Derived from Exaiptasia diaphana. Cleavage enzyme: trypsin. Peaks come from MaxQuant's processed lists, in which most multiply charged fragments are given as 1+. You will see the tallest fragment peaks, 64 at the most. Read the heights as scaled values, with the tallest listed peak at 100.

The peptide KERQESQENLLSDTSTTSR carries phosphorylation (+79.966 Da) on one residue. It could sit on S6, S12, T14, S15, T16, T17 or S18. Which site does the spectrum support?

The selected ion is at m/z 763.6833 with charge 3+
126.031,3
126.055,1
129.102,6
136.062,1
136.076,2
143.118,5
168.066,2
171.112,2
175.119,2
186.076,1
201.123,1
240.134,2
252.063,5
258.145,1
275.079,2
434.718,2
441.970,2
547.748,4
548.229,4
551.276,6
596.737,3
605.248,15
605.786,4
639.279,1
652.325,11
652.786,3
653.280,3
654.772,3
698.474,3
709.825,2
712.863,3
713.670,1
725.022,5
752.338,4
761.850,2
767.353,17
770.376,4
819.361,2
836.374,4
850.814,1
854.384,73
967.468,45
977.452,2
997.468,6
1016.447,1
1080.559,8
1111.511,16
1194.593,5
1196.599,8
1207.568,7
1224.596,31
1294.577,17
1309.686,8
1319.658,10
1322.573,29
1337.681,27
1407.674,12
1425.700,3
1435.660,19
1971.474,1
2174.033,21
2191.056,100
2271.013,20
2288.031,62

Placement on S6 fits y8 at 854.384, b10 at 1322.573 and b11 at 1435.660; placement on S12 does not. For y8 at 854.384, b10 at 1322.573 and b11 at 1435.660, S6 gives a match and placement on T14 gives none. On the basis of y8 at 854.384, b10 at 1322.573 and b11 at 1435.660, the site that fits is S6, not S15. S6 bears the modification, and the peptide is KERQES[Phospho]QENLLSDTSTTSR.

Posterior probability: 0.99
Peaks accounted for: {"175.119": "y1", "201.123": "int(LS)", "240.134": "b2-H2O", "258.145": "b2", "434.718": "b7-H3PO4 2+", "548.229": "b8 2+", "551.276": "y5", "596.737": "b9-NH3 2+", "605.248": "b9 2+", "652.325": "y6", "652.786": "b10-H2O 2+", "653.280": "b10-NH3 2+", "709.825": "b11-NH3 2+", "712.863": "b12-H3PO4 2+", "761.850": "b12 2+", "767.353": "y7", "770.376": "b13-H3PO4 2+", "819.361": "b13 2+", "836.374": "y8-H2O", "854.384": "y8", "967.468": "y9", "997.468": "b8-H3PO4", "1016.447": "y17 2+", "1080.559": "y10", "1111.511": "b9-H3PO4", "1194.593": "y11", "1224.596": "b10-H3PO4", "1294.577": "a10", "1322.573": "b10", "1337.681": "b11-H3PO4", "1435.660": "b11"}